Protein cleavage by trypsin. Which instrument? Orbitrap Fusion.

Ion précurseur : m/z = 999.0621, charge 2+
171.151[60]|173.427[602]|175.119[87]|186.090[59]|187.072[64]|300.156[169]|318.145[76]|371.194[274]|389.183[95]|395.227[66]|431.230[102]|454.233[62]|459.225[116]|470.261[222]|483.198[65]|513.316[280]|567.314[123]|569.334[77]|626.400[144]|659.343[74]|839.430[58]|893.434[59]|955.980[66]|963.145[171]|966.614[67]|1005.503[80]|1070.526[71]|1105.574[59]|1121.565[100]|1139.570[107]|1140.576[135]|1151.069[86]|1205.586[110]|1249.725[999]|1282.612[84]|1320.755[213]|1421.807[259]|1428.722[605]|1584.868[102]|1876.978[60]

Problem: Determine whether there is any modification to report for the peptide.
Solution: No, nothing to report.

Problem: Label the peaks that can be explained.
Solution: 175.12 = y1; 513.32 = y5; 626.40 = y6; 966.61 = y9; 1249.73 = y12; 1320.76 = y13; 1421.81 = y14; 1584.87 = y15; 187.07 = b2; 300.16 = b3; 395.23 = b4-H2O; 659.34 = b6-H2O

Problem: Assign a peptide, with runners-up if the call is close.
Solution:
1. EGILYTAPADNLILPGIAR (0.90)

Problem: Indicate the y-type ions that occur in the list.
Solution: y1, y5, y6, y9, y12, y13, y14 and y15.

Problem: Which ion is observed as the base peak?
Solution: m/z 1249.725 is y12: the last 12 residues (PADNLILPGIAR), charge 1+.